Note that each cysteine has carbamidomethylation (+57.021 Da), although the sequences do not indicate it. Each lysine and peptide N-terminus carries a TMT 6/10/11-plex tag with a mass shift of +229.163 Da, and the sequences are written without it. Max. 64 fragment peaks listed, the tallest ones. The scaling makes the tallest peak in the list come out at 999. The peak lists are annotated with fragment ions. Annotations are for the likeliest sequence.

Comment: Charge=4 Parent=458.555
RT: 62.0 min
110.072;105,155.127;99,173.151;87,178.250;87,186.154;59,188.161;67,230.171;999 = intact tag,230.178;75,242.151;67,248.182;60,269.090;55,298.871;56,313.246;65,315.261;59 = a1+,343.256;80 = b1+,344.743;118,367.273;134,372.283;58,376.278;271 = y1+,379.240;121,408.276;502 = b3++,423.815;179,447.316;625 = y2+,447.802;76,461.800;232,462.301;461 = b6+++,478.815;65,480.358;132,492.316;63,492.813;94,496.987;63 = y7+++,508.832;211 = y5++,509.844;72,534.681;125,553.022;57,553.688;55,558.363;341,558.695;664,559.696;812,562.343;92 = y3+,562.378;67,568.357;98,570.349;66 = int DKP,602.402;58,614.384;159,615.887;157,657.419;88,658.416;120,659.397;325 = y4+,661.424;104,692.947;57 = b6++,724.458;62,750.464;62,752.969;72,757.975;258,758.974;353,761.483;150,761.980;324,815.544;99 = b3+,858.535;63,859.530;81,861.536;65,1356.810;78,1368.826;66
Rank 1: LKDKPDAK
Chance of being right: 0.99
Modified residues: only the fixed ones
Elemental formula: C72[13C]16H151N15[15N]4O21
Calculated monoisotopic mass: 1830.1750 Da
Backbone bonds with an ion: 6 of 7
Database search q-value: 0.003
Measured neutral mass: 1830.191 Da

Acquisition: Sample from Desulfitobacterium hafniense DCB-2. The proteins had been digested by trypsin. These are HCD spectra acquired on Orbitrap Fusion Lumos.